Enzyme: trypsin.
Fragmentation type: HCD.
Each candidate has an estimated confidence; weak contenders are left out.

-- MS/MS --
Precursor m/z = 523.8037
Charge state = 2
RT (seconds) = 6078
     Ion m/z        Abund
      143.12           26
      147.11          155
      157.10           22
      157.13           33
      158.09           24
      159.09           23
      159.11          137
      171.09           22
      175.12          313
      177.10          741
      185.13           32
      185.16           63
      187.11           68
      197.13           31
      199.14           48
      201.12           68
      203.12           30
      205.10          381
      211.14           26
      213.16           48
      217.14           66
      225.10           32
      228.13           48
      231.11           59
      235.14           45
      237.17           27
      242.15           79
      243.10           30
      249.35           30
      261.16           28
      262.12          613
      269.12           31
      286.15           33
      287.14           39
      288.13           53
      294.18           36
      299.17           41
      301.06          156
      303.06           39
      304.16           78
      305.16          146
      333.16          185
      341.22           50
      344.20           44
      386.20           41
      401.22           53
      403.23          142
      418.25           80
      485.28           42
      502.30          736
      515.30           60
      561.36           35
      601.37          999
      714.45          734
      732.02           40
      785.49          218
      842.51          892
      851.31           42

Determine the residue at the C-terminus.
That is arginine (R).

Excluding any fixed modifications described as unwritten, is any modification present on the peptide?
No, there is none to report.

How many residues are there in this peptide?
Length: 10 residues.

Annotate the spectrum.
y1 +R at 175.12, y2 +E at 304.16, y3 +V at 403.23, y4 +V at 502.30, y5 +V at 601.37, y6 +L at 714.45, y7 +A at 785.49, y8 +G at 842.51, b2 +GF at 205.10, b3 +G at 262.12, b4 +A at 333.16, y1-NH3 at 158.09, y2-H2O at 286.15, y2-NH3 at 287.14, y3-NH3 at 386.20, y4-NH3 at 485.28, a2 at 177.10, a4 at 305.16, internal-AL-CO at 157.13, internal-AL at 185.13, internal-LV-CO at 185.16, internal-VV at 199.14, internal-LV at 213.16, internal-GAL at 242.15, internal-GALV at 341.22

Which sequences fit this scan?
GFGALVVVER (near certain)

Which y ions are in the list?
y1, y2, y3, y4, y5, y6, y7 and y8.